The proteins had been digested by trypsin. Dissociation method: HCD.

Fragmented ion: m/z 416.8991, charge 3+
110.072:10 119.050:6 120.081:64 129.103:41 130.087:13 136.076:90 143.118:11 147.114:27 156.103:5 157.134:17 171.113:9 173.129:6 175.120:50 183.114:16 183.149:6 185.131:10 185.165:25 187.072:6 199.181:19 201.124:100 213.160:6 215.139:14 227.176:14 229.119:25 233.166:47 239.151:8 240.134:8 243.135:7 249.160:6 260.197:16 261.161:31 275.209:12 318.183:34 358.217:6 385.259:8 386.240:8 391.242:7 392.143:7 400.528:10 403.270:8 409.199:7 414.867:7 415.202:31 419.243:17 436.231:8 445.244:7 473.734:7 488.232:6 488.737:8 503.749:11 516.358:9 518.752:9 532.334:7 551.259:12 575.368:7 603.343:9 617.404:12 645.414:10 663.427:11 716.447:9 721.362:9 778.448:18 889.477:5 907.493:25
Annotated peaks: Imm-F 120.081 | y1-H2O 129.103 | y1-NH3 130.087 | y1 147.114 | a2 201.124 | b2 229.119 | y2 275.209 | y3-H2O 385.259 | y3-NH3 386.240 | y3 403.270 | y7-H2O++ 445.244 | y4 516.358 | y5 663.427 | y6 778.448 | y7-H2O 889.477 | y7 907.493
Sequence: LDIEDFLQKK
Assignment confidence: 0.99
PTMs: none
Monoisotopic mass: 1247.6762 Da
Error: -0.5 ppm
Cleavages seen: 8 of 9
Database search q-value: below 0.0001
Stretches of unproven order: L1-D2